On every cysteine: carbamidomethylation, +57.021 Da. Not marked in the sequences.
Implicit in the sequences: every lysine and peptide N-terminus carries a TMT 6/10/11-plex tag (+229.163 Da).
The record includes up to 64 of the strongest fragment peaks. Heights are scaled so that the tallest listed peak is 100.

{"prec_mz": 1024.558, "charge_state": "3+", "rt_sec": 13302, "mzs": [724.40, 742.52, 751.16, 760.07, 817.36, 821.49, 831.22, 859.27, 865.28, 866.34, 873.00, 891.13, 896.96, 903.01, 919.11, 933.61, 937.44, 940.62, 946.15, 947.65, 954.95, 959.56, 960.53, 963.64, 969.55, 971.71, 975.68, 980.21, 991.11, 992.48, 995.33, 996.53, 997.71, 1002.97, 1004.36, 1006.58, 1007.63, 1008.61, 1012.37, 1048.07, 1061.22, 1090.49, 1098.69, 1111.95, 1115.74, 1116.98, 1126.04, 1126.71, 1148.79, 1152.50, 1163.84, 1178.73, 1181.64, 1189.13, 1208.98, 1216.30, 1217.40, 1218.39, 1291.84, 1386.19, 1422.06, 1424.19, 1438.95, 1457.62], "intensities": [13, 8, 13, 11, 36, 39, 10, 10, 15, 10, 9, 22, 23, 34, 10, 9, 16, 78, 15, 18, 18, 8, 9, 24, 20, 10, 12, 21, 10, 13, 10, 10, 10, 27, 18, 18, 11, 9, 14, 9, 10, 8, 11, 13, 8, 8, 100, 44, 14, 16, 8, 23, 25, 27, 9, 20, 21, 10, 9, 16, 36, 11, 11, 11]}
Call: APMVNPTLGAHEADFLKPSGTLISF (prob. 99%)
Molecular formula: C135[13C]8H225N31[15N]2O39S | Explained intensity: 40% | Bond coverage: 10 of 24 | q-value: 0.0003 | Taxon: Rattus norvegicus
Fragment matches:
y7 or b12²⁺: 724.40
b5: 742.52
b13²⁺: 760.07
b14²⁺: 817.36
y8: 821.49
b15²⁺: 891.13
b22³⁺: 903.01
b7: 940.62
y15²⁺: 946.15
b16²⁺: 947.65
b17²⁺: 1126.04
b10-H2O: 1163.84
y9: 1178.73
b10: 1181.64
y10: 1291.84
y24²⁺: 1386.19
y11: 1438.95

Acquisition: Derived from Rattus norvegicus. Conditions of this sample: strain: Han Wistar (RjHan:WI); time: 12 weeks on diet; diet: CDAA and CSAA animals mixed in one TMT plex. Cleaved with trypsin. The fragmentation method was CID, and the measurements were made on Orbitrap Fusion Lumos. Low-resolution MS/MS; allow 0.5 m/z on fragment masses.